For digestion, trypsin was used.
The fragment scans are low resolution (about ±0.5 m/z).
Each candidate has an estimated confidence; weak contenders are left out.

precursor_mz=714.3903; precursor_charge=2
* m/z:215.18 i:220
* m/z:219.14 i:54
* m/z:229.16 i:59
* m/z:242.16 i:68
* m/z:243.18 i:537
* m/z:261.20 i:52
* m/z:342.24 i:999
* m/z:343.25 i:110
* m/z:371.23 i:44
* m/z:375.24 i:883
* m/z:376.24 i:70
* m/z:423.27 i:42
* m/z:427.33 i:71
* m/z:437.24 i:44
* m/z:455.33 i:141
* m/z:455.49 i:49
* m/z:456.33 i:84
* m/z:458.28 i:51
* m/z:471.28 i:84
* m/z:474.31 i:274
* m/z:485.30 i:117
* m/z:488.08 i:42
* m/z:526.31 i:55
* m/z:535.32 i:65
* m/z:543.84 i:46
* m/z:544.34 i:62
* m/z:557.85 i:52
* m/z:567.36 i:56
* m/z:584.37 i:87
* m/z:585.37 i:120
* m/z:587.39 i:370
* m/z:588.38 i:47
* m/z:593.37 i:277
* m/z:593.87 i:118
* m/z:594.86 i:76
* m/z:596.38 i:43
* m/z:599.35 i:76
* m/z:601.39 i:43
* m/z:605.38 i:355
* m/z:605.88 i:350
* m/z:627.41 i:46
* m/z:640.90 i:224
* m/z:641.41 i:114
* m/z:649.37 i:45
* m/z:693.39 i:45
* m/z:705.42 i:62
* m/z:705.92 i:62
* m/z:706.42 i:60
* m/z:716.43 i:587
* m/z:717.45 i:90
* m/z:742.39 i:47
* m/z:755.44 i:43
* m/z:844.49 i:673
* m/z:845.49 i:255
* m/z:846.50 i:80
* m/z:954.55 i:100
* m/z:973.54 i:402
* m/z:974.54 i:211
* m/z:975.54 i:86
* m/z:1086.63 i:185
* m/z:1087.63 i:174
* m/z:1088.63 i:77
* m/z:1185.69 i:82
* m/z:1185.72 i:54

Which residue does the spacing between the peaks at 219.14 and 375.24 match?
Here the gap is 156.10, a match for arginine (R) with its residue mass of 156.10.

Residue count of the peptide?
Number of residues: 12.

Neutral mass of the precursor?
Neutral mass = 2 × (m/z − 1.00728) = 1426.766 Da.

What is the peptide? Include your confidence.
IEVLEQELVRAE, probability 99%

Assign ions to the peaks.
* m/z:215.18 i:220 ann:a2
* m/z:219.14 i:54 ann:y2
* m/z:229.16 i:59 ann:?
* m/z:242.16 i:68 ann:?
* m/z:243.18 i:537 ann:b2
* m/z:261.20 i:52 ann:?
* m/z:342.24 i:999 ann:b3
* m/z:343.25 i:110 ann:?
* m/z:371.23 i:44 ann:?
* m/z:375.24 i:883 ann:y3
* m/z:376.24 i:70 ann:y3 isotope
* m/z:423.27 i:42 ann:?
* m/z:427.33 i:71 ann:a4
* m/z:437.24 i:44 ann:b4-H2O
* m/z:455.33 i:141 ann:b4
* m/z:455.49 i:49 ann:?
* m/z:456.33 i:84 ann:?
* m/z:458.28 i:51 ann:?
* m/z:471.28 i:84 ann:?
* m/z:474.31 i:274 ann:y4
* m/z:485.30 i:117 ann:?
* m/z:488.08 i:42 ann:?
* m/z:526.31 i:55 ann:?
* m/z:535.32 i:65 ann:?
* m/z:543.84 i:46 ann:y9++
* m/z:544.34 i:62 ann:?
* m/z:557.85 i:52 ann:?
* m/z:567.36 i:56 ann:b5-NH3
* m/z:584.37 i:87 ann:b5
* m/z:585.37 i:120 ann:?
* m/z:587.39 i:370 ann:y5
* m/z:588.38 i:47 ann:y5 isotope
* m/z:593.37 i:277 ann:y10++
* m/z:593.87 i:118 ann:?
* m/z:594.86 i:76 ann:?
* m/z:596.38 i:43 ann:?
* m/z:599.35 i:76 ann:?
* m/z:601.39 i:43 ann:?
* m/z:605.38 i:355 ann:b10++
* m/z:605.88 i:350 ann:?
* m/z:627.41 i:46 ann:?
* m/z:640.90 i:224 ann:b11++
* m/z:641.41 i:114 ann:?
* m/z:649.37 i:45 ann:?
* m/z:693.39 i:45 ann:?
* m/z:705.42 i:62 ann:precursor-H2O++
* m/z:705.92 i:62 ann:?
* m/z:706.42 i:60 ann:?
* m/z:716.43 i:587 ann:y6
* m/z:717.45 i:90 ann:y6 isotope
* m/z:742.39 i:47 ann:?
* m/z:755.44 i:43 ann:?
* m/z:844.49 i:673 ann:y7
* m/z:845.49 i:255 ann:y7 isotope
* m/z:846.50 i:80 ann:?
* m/z:954.55 i:100 ann:b8
* m/z:973.54 i:402 ann:y8
* m/z:974.54 i:211 ann:y8 isotope
* m/z:975.54 i:86 ann:?
* m/z:1086.63 i:185 ann:y9
* m/z:1087.63 i:174 ann:?
* m/z:1088.63 i:77 ann:?
* m/z:1185.69 i:82 ann:y10
* m/z:1185.72 i:54 ann:?

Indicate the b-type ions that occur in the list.
b2, b3, b4, b5, b8, b10 and b11.

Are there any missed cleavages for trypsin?
Uncut after R10; total 1.

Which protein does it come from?
Sphingolipid long chain base-responsive protein PIL1 (PIL1, P53252), residues 166 to 177.

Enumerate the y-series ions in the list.
y2, y3, y4, y5, y6, y7, y8, y9 and y10.